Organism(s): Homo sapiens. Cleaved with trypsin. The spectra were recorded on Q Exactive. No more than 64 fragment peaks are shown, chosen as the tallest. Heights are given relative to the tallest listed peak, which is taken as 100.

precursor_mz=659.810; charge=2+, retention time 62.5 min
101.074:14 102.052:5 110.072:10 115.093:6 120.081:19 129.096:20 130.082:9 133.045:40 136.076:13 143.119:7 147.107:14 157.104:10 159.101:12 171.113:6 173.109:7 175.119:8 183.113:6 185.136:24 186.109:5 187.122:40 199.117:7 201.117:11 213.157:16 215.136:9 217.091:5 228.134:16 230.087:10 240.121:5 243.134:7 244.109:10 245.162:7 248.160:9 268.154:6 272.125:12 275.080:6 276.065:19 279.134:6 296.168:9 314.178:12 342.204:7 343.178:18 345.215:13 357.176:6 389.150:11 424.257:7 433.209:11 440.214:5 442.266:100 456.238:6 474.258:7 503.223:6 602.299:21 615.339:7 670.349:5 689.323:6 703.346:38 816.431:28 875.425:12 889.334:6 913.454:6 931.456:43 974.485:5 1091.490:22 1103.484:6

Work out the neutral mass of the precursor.
Mass (neutral) 1317.605 Da, computed as (m/z − 1.00728) × 2.

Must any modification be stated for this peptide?
Yes, it bears carbamidomethylation on C4 and carbamidomethylation on C8.

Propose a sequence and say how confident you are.
GGLC[Carbamidomethyl]DLTC[Carbamidomethyl]PPTK 0.99

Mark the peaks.
228.134 is b3, 248.160 is y2, 345.215 is y3, 389.150 is int. LC[Carbamidomethyl]D, 424.257 is y4-H2O, 442.266 is y4, 602.299 is y5, 703.346 is y6, 816.431 is y7, 913.454 is y8-H2O, 931.456 is y8, 1091.490 is y9

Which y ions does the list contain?
y2, y3, y4, y5, y6, y7, y8 and y9.